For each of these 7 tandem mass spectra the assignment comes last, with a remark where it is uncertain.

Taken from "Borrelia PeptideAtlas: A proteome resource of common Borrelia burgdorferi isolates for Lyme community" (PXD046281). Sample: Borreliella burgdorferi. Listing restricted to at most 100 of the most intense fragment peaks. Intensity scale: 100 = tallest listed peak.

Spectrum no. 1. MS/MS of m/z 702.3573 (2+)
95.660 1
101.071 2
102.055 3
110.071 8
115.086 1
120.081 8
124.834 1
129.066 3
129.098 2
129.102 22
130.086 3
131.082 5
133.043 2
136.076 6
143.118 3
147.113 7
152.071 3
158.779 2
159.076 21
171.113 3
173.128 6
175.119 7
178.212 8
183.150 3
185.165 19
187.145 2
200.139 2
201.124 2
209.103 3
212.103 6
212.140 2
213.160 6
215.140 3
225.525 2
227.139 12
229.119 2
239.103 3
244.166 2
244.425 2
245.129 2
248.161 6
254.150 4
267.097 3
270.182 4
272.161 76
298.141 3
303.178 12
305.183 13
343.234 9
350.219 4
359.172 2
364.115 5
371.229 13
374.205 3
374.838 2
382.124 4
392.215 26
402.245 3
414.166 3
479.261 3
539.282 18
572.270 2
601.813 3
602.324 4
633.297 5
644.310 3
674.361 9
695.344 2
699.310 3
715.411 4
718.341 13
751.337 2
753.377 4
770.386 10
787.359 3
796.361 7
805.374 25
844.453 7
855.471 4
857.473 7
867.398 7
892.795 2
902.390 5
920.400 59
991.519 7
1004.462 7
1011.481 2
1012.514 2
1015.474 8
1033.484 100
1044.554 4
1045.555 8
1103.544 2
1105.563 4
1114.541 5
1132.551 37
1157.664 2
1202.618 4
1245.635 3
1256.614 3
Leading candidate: none found

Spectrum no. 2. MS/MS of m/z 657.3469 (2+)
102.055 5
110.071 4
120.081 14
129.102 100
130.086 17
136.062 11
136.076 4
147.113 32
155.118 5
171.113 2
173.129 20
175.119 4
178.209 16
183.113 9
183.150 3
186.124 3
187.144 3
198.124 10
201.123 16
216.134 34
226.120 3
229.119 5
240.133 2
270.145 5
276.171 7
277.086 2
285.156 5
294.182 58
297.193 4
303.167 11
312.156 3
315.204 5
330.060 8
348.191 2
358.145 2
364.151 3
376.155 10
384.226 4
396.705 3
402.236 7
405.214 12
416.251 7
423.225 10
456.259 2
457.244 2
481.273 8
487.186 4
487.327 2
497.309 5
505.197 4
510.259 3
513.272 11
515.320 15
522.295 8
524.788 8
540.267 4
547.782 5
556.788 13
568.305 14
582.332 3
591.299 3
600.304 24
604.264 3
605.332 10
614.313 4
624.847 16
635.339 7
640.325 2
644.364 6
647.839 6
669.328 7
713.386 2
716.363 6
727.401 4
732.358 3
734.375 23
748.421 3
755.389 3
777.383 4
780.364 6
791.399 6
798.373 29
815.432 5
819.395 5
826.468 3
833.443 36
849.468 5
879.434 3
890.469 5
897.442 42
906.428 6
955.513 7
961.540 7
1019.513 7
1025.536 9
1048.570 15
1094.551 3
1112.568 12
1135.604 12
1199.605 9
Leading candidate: ISSKVEM[Oxidation]VEFK selected as M+1
Assignment confidence: 0.99
Peak labels: 102.055 Imm-E | 120.081 Imm-F | 129.102 y1-H2O | 130.086 y1-NH3 | 147.113 y1 | 173.129 a2 | 183.113 b2-H2O | 198.124 internal-SK-H2O | 201.123 b2 | 216.134 internal-SK | 229.119 internal-VE | 270.145 b3-H2O | 276.171 y2-H2O | 277.086 internal-EM[Oxidation] | 285.156 internal-SSK-H2O | 294.182 y2 | 297.193 internal-SKV-H2O | 303.167 internal-SSK | 315.204 internal-SKV | 358.145 internal-VEM[Oxidation]-H2O | 376.155 internal-VEM[Oxidation] | 402.236 internal-SSKV | 405.214 y3-H2O | 416.251 b4 | 423.225 y3 | 481.273 y8-CH4SO^2+ | 487.327 a5 | 497.309 b5-H2O | 505.197 internal-EM[Oxidation]VE | 510.259 b9^2+ | 513.272 y8^2+ | 515.320 b5 | 522.295 y4 | 524.788 y9-CH4SO^2+ | 547.782 y9-H2O^2+ | 556.788 y9^2+ | 568.305 y10-CH4SO^2+ | 591.299 y10-H2O^2+ | 600.304 y10^2+ | 605.332 y5-CH4SO | 624.847 p-CH4SO^2+ | 644.364 b6 | 647.839 p-H2O^2+ | 669.328 y5 | 727.401 b7-CH4SO | 734.375 y6-CH4SO | 780.364 y6-H2O | 791.399 b7 | 798.373 y6 | 826.468 b8-CH4SO | 833.443 y7-CH4SO | 879.434 y7-H2O | 890.469 b8 | 897.442 y7 | 955.513 b9-CH4SO | 961.540 y8-CH4SO | 1019.513 b9 | 1025.536 y8 | 1048.570 y9-CH4SO | 1094.551 y9-H2O | 1112.568 y9 | 1135.604 y10-CH4SO | 1199.605 y10

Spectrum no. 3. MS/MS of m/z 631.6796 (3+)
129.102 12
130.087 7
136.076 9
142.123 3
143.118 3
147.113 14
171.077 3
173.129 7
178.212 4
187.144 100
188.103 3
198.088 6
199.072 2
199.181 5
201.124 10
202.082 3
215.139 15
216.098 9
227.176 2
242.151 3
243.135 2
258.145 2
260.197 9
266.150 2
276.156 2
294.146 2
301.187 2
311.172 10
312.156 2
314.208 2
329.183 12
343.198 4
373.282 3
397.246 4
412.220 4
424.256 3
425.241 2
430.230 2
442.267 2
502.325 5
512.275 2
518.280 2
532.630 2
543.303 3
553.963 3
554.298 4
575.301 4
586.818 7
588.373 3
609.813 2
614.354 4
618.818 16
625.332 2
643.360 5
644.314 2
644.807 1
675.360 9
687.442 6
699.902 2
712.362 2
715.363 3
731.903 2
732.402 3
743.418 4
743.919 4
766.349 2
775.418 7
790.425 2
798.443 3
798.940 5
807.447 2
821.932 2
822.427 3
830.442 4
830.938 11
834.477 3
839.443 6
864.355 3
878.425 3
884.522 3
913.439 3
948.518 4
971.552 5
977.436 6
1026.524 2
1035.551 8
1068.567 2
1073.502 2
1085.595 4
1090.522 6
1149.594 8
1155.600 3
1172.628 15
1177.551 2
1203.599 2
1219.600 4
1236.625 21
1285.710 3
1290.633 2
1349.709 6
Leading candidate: TIQSLISNSNM[Oxidation]GKEIIK selected as M+1
Assignment confidence: 0.99
Peak labels: 129.102 y1-H2O | 130.087 y1-NH3 | 147.113 y1 | 173.129 internal-SL-CO | 187.144 y3^2+ | 188.103 internal-QS-CO | 198.088 internal-QS-H2O | 199.181 internal-LI-CO | 201.124 internal-SL | 202.082 internal-SN | 215.139 b2 | 216.098 internal-QS | 227.176 internal-LI | 242.151 internal-IQ | 243.135 internal-EI | 258.145 internal-KE | 260.197 y2 | 311.172 internal-IQS-H2O | 314.208 internal-SLI | 329.183 internal-IQS | 343.198 b3 | 373.282 y3 | 412.220 b4-H2O | 430.230 b4 | 442.267 internal-IQSL | 502.325 y4 | 518.280 y9^2+ | 543.303 y10-CH4SO^2+ | 575.301 y10^2+ | 586.818 y11-CH4SO^2+ | 609.813 y11-H2O^2+ | 618.818 y11^2+ | 643.360 y12-CH4SO^2+ | 675.360 y12^2+ | 687.442 y6 | 699.902 y13-CH4SO^2+ | 731.903 y13^2+ | 732.402 y13^2+ iso1 | 743.418 y14-CH4SO^2+ | 743.919 y14-CH4SO^2+ iso1 | 775.418 y14^2+ | 807.447 y15-CH4SO^2+ | 830.442 y15-H2O^2+ | 830.938 y15-NH3^2+ | 834.477 y7 | 839.443 y15^2+ | 884.522 y8-CH4SO | 948.518 y8 | 971.552 y9-CH4SO | 1035.551 y9 | 1085.595 y10-CH4SO | 1149.594 y10 | 1172.628 y11-CH4SO | 1219.600 y11-NH3 | 1236.625 y11 | 1285.710 y12-CH4SO | 1349.709 y12

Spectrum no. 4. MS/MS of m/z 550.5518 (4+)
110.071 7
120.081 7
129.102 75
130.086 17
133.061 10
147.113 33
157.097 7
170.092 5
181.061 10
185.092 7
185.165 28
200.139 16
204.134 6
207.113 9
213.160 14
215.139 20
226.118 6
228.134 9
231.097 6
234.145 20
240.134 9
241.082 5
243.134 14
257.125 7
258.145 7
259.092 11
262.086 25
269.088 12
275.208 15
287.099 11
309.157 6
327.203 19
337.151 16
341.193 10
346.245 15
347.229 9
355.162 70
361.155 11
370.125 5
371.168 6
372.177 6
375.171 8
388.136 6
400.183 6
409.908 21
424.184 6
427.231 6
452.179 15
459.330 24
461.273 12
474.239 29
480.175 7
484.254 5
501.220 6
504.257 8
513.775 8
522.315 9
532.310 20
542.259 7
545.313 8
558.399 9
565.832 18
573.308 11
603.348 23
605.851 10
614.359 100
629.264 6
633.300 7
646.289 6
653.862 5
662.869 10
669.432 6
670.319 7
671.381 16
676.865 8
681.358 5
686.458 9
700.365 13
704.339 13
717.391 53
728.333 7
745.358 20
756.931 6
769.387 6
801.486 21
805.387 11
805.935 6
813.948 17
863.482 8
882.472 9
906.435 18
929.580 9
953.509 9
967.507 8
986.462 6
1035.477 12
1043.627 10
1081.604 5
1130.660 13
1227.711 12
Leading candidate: VLNM[Oxidation]VN[Deamidated]GLNPSNKDQVLAKK
Assignment confidence: 0.98
Peak labels: 129.102 y1-H2O | 130.086 y1-NH3 | 147.113 y1 | 185.165 a2 | 213.160 b2 | 275.208 y2 | 327.203 b3 | 346.245 y3 | 361.155 internal-NM[Oxidation]V | 375.171 internal-LNM[Oxidation] | 400.183 internal-N[Deamidated]GLN | 409.908 y11^3+ | 427.231 internal-PSNK | 459.330 y4 | 474.239 b4 | 522.315 y9^2+ | 542.259 internal-PSNKD | 545.313 a5 | 558.399 y5 | 565.832 y10^2+ | 573.308 b5 | 605.851 y11-NH3^2+ | 614.359 y11^2+ | 662.869 y12-NH3^2+ | 669.432 y6-NH3 | 670.319 b6-H2O | 671.381 y12^2+ | 681.358 b7-CH4SO | 686.458 y6 | 728.333 b7-NH3 | 745.358 b7 | 801.486 y7 | 813.948 y15^2+ | 863.482 y16^2+ | 929.580 y8 | 1043.627 y9 | 1130.660 y10 | 1227.711 y11

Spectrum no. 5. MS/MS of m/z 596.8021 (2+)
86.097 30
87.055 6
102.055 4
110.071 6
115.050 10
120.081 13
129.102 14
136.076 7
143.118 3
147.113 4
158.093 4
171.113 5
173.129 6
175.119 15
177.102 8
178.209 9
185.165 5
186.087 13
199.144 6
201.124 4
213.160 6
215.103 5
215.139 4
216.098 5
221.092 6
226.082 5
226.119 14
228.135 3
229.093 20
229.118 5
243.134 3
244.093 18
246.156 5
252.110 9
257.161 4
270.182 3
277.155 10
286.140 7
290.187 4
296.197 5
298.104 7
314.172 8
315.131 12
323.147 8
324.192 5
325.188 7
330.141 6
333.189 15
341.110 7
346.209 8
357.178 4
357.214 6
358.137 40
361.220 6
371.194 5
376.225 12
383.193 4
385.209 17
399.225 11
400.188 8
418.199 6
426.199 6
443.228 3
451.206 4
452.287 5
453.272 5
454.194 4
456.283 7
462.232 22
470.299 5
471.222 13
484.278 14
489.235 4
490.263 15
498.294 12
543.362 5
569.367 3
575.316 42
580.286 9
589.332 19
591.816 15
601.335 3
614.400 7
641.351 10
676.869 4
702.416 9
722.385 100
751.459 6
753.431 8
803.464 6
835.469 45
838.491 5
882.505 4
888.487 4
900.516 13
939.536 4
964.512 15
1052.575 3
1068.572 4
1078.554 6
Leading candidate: [Acetyl]-AN[Deamidated]ELFLESAR
Assignment confidence: 0.90
Peak labels: 86.097 Imm-L/I | 102.055 Imm-E | 120.081 Imm-F | 158.093 y1-NH3 | 175.119 y1 | 246.156 y2 | 333.189 y3 | 462.232 y4 | 575.316 y5 | 722.385 y6 | 835.469 y7 | 964.512 y8

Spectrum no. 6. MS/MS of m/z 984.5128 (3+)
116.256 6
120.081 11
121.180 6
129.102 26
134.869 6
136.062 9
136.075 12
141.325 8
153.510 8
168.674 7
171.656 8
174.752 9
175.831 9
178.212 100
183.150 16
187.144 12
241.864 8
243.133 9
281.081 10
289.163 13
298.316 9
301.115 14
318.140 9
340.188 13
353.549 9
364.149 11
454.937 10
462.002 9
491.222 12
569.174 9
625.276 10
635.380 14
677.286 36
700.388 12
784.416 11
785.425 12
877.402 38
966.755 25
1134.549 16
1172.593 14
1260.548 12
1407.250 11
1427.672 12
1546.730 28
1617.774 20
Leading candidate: none found

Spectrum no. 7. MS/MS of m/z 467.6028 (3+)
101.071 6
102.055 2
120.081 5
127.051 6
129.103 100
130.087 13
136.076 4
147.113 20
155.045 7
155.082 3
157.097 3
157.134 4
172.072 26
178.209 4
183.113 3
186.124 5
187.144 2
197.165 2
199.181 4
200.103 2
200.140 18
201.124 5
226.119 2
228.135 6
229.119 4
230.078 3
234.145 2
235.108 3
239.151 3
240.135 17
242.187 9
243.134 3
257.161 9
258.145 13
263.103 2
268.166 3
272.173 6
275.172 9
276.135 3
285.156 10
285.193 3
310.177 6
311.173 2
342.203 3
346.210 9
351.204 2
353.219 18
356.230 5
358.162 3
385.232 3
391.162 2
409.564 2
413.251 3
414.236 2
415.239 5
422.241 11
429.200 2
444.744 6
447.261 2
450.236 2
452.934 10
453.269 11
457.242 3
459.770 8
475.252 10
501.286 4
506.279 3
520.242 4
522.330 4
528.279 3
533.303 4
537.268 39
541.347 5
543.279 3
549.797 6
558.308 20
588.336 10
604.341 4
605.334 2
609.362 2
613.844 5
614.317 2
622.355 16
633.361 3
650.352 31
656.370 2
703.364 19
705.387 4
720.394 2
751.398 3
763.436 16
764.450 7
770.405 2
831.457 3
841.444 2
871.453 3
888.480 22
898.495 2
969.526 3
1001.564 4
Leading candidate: [Acetyl]-LKNIGKDLEAQK selected as M+2
Assignment confidence: 0.90
Peak labels: 101.071 Imm-Q | 102.055 Imm-E | 129.103 y1-H2O | 130.087 y1-NH3 | 147.113 y1 | 257.161 y2-H2O | 258.145 y2-NH3 | 275.172 y2 | 285.156 internal-NIG | 346.210 y3 | 356.230 internal-KNI | 358.162 internal-DLE | 413.251 internal-KNIG | 414.236 internal-IGKD | 415.239 y11^3+ | 429.200 internal-DLEA | 444.744 y8^2+ | 457.242 y4-H2O | 475.252 y4 | 501.286 y9^2+ | 549.797 y10-NH3^2+ | 558.308 y10^2+ | 588.336 y5 | 613.844 y11-NH3^2+ | 622.355 y11^2+ | 703.364 y6 | 831.457 y7 | 871.453 y8-NH3 | 888.480 y8 | 1001.564 y9